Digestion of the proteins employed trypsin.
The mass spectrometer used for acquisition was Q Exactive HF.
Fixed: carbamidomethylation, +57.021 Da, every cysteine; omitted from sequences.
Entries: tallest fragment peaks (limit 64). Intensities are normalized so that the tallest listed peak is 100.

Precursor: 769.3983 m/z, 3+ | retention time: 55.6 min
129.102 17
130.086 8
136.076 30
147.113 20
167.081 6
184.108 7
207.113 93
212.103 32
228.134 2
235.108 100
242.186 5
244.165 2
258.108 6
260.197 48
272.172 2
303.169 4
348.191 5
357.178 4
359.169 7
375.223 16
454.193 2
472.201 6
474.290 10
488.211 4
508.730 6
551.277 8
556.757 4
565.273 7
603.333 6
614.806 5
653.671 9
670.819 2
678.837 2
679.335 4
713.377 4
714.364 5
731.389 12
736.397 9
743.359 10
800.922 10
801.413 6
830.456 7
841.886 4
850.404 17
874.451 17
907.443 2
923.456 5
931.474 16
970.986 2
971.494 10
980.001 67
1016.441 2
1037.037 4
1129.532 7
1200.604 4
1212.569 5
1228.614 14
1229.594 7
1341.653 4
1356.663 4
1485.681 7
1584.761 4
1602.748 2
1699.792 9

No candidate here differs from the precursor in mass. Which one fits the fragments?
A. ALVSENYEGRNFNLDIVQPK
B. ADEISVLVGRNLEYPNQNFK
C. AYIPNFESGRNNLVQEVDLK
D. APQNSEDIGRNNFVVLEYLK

AYIPNFESGRNNLVQEVDLK, listed as C.

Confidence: high
Matched peaks: b(2) (235.108), a(2) (207.113), y(17)++ (980.001), y(2) (260.197), int(PN) (212.103), immonium Y (136.076), y(1) (147.113), y(1)-H2O (129.102), y(15)++ (874.451), y(16)++ (931.474), y(3) (375.223), y(6) (731.389), y(14)++ (800.922), y(17)-NH3++ (971.494), y(4) (474.290), y(13)++ (736.397), y(17)+++ (653.671), y(1)-NH3 (130.086), int(PNF) (359.169), y(7) (830.456), int(PN-CO) (184.108), int(QEVD) (472.201), y(5) (603.333), int(QE) (258.108), b(3) (348.191), y(6)-NH3 (714.364), y(2)-H2O (242.186), int(VQE) (357.178), y(6)-H2O (713.377), int(PNFE) (488.211), int(NL) (228.134), y(17)-H2O++ (970.986)